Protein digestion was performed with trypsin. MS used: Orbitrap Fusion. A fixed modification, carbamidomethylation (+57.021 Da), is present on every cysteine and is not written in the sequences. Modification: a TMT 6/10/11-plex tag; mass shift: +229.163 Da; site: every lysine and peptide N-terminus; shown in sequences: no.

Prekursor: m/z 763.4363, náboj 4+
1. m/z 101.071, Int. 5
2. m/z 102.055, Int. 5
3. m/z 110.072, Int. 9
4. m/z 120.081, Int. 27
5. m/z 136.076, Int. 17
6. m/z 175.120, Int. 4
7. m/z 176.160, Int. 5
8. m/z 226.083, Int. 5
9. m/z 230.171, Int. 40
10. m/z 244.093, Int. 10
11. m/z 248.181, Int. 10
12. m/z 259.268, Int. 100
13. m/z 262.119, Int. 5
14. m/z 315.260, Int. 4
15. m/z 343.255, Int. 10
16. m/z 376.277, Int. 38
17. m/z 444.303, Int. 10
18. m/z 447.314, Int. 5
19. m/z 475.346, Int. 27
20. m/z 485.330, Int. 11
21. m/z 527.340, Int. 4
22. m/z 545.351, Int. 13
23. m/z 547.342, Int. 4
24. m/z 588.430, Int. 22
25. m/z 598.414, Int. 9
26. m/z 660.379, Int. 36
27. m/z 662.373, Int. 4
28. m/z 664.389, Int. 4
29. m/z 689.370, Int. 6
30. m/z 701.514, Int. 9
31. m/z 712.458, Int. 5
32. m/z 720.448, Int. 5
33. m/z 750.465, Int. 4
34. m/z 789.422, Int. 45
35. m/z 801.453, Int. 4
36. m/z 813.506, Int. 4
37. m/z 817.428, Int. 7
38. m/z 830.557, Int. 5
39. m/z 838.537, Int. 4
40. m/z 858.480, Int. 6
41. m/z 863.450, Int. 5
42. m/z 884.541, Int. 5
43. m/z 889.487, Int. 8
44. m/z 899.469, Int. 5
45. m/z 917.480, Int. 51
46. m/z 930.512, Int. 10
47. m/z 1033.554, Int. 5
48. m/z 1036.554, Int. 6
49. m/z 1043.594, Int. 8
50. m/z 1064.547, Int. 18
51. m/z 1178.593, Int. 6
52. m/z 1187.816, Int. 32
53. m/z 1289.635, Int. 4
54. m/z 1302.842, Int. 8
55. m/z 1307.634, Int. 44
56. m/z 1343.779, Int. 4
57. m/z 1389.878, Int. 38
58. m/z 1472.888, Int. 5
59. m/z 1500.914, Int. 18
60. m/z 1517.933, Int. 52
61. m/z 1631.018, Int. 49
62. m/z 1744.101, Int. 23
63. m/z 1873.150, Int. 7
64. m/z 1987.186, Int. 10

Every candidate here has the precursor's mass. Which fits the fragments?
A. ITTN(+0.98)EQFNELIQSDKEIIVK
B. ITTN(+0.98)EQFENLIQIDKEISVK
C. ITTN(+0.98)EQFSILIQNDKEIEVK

Pick A, ITTN(+0.98)EQFNELIQSDKEIIVK. Match counts for b and y ions: 22 for A, 15 for B and 10 for C.

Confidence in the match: 99%
Fragment assignments:
* 376.28 = y1
* 475.35 = y2
* 588.43 = y3
* 701.51 = y4
* 830.56 = y5
* 1187.82 = y6
* 1302.84 = y7
* 1389.88 = y8
* 1517.93 = y9
* 1631.02 = y10
* 1744.10 = y11
* 1873.15 = y12
* 1987.19 = y13
* 343.26 = b1
* 444.30 = b2
* 545.35 = b3
* 660.38 = b4
* 789.42 = b5
* 917.48 = b6
* 1064.55 = b7
* 1178.59 = b8
* 1307.63 = b9
* 1500.91 = y9-NH3
* 750.47 = y9-H2O++
* 527.34 = b3-H2O
* 899.47 = b6-H2O
* 1289.64 = b9-H2O
* 315.26 = a1
* 889.49 = a6
* 1036.55 = a7
* 226.08 = NE-H2O internal
* 244.09 = NE internal
* 262.12 = FN internal
* 689.37 = SDKE internal
* 101.07 = immonium Q
* 102.06 = immonium E
* 120.08 = immonium F
* 230.17 = cleaved tag